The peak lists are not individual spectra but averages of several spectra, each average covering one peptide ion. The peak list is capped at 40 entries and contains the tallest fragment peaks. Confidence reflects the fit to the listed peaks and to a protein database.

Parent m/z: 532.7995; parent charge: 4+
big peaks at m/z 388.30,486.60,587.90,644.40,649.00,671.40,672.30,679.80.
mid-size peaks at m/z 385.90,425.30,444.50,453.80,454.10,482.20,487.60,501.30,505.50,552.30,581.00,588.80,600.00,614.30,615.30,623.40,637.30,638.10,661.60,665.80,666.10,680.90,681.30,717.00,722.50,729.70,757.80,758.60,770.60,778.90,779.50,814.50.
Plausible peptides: {"IAPPDEHAASAGGLAVGILGALK": 0.90}
Modified residues: none; Chemical formula: C95H158N26O29; Matched intensity: 58%; Bond coverage: 9 of 22; Stretches of unproven order: I1-A2, P3-E6, H7-G13, G20-K23
Peak assignments:
385.90 → y8^2+
388.30 → y4
501.30 → y5
587.90 → b13^2+
614.30 → y6 or y14^2+
623.40 → b6
644.40 → b14^2+
649.00 → y21^3+
671.40 → y7
672.30 → y7 M+1
679.80 → b15^2+
729.70 → b16^2+
757.80 → b17^2+
770.60 → y8
814.50 → b18^2+

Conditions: Derived from Escherichia coli. Method used for fragmentation: CID. Fragment tolerance: 0.5 m/z.